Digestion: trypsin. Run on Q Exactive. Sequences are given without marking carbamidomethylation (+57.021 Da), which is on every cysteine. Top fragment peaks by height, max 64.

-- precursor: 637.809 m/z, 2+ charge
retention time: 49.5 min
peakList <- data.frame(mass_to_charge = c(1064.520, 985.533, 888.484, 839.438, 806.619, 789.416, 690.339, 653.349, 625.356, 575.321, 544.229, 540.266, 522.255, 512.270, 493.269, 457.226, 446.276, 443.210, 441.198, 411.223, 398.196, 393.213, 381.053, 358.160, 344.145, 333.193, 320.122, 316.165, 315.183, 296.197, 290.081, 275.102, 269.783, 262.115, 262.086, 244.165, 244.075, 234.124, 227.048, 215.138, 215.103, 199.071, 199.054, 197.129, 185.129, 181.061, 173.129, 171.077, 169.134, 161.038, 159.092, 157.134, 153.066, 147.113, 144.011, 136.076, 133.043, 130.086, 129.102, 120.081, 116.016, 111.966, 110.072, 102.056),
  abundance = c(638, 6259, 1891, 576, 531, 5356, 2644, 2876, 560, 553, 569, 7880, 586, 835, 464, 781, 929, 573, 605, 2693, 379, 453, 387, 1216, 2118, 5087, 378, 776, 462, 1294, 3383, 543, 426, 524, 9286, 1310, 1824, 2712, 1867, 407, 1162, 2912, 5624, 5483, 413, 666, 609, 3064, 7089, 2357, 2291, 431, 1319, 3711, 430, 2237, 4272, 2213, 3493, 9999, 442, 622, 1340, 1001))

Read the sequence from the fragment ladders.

The precursor at m/z 637.809, charge 2+, has a neutral mass of 1273.603 Da.

y series | from C-terminus | start H2O + H+ (19.018):
y1 147.113: +128.095 = K
y2 333.193: +186.080 = W
y3 446.276: +113.083 = L/I
y4 575.321: +129.045 = E
y5 690.339: +115.018 = D
y6 789.416: +99.077 = V
y7 888.484: +99.068 = V
y8 985.533: +97.049 = P
Last y ion to whole peptide (MH+): 289.08 = maybe C(+57.02) + E; order not shown

So far the sequence reads [289.08]PVVDELWK, with masses in place of the unread parts. I and L are not distinguished.

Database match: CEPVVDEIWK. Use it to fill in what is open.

The gap of 289.08 is C[+57.0215]E, calculated 289.073.
Peptide mass: 1273.601 Da (calculated).

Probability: 99%
Fragment ions: imm(E) (102.06) | y1-H2O (129.10) | y1-NH3 (130.09) | a1 (133.04) | y1 (147.11) | imm(W) (159.09) | a2 (262.09) | b2 (290.08) | internal PVV (296.20) | y2-H2O (315.18) | y2-NH3 (316.17) | y2 (333.19) | internal VDE (344.15) | internal DEI (358.16) | internal PVVD (411.22) | y3 (446.28) | internal VDEI (457.23) | y8++ (493.27) | internal PVVDE (540.27) | y4 (575.32) | internal PVVDEI (653.35) | y5 (690.34) | y6 (789.42) | y7 (888.48) | y8 (985.53)